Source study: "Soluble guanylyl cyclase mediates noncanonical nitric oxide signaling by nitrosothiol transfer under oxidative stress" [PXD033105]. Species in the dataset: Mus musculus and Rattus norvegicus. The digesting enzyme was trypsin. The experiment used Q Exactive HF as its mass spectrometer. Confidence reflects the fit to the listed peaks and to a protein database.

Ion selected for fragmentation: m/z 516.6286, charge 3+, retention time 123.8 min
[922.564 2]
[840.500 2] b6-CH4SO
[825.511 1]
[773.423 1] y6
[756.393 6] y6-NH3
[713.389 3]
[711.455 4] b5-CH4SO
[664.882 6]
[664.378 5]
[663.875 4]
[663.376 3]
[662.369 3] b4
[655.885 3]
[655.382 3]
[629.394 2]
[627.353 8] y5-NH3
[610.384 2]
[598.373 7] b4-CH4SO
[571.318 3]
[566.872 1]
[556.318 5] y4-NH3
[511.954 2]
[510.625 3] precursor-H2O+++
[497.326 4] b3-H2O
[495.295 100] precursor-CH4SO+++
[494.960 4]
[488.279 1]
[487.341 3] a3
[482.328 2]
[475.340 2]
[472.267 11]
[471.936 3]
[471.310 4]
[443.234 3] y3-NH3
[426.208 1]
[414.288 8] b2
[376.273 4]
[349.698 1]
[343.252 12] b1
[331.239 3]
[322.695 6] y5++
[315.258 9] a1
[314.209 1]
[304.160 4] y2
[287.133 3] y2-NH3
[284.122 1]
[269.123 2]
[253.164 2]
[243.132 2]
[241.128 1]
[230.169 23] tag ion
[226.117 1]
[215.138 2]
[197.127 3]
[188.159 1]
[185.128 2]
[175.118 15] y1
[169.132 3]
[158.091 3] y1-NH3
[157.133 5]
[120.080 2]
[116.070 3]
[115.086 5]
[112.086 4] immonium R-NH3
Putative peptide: [TMT6plex]-LATM[Oxidation]LEALRER
Match confidence: 99%
Modifications: a TMT 6/10/11-plex tag on the N-terminus and oxidation on M4
Molecular formula: C63[13C]4H119N18[15N]O20S
Intensity explained: 67%
Cleavages seen: 7 of 10
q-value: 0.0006